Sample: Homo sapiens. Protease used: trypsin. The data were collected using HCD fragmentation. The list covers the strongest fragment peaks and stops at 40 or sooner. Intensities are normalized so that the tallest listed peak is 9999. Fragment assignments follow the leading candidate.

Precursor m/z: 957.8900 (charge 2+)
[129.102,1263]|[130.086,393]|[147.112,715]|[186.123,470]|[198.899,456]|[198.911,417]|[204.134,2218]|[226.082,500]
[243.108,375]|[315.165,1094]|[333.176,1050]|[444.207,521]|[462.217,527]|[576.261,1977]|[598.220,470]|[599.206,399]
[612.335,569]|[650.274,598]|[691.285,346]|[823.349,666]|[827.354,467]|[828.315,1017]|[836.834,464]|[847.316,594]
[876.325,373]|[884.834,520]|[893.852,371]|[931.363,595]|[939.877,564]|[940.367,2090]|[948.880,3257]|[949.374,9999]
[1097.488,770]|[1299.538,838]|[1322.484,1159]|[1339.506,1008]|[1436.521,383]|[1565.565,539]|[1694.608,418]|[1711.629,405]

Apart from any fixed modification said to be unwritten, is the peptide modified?
Modifications to report: none.

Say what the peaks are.
y1 +K (147.11); y2 +G (204.13); y3 +E (333.18); y4 +E (462.22); y5 +N (576.26); y6 +D (691.29); y9 +RYS (1097.49); y11 +SD (1299.54); y11²⁺ (650.27); y15²⁺ (836.83); y16²⁺ +N (893.85); b2 +QN (243.11); b12 (1339.51); b15 +NEE (1711.63); b16²⁺ +G (884.83); y1-H2O (129.10); y1-NH3 (130.09); y2-H2O (186.12); y3-H2O (315.17); y4-H2O (444.21); y15-NH3²⁺ (828.32); b2-NH3 (226.08); b6-H2O (598.22); b6-NH3 (599.21); b12-NH3 (1322.48); b13-NH3 (1436.52); b14-NH3 (1565.57); b15-NH3 (1694.61); b15-H2O²⁺ (847.32); b16-NH3²⁺ (876.33); precursor-H2O²⁺ (948.88); precursor-NH3²⁺ (949.37)

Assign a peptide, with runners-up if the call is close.
QNGSNDSDRYSDNEEGK
Confidence: 99%

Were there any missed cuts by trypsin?
1 missed, following R9.